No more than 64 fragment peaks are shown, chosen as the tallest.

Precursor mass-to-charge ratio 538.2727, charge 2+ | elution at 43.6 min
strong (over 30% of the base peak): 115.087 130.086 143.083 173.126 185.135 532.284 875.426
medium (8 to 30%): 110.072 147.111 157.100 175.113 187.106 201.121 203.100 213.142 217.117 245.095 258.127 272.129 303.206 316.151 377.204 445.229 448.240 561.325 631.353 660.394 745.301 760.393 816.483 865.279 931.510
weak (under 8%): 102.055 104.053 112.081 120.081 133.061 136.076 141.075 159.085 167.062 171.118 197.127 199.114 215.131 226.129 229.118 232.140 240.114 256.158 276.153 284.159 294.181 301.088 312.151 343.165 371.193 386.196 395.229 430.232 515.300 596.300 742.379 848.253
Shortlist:
#1 SLDEVSNVGR [99%]
Mods: none
Calculated monoisotopic mass: 1074.5306 Da
Precursor mass error: +0.3 ppm
Share of listed intensity explained: 32%
Bond coverage: 5 of 9
From protein: Phospholipid scramblase (PLSCR1, A0A8V0Z0M0)
Residues: 273-282
Species: Gallus gallus
Precursor neutral mass: 1074.531 Da
Stretches of unproven order: S1-L2, S6-V8, G9-R10
Assigned peaks: 102.06 (immonium E), 173.13 (a2+), 201.12 (b2+), 232.14 (y2+), 316.15 (b3+), 532.28 (y5+), 631.35 (y6+), 742.38 (y7-H2O+), 760.39 (y7+), 875.43 (y8+)

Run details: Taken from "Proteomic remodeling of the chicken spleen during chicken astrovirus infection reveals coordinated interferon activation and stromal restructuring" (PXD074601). Sample from Gallus gallus. Proteins were cut into peptides with trypsin. Run on Q Exactive.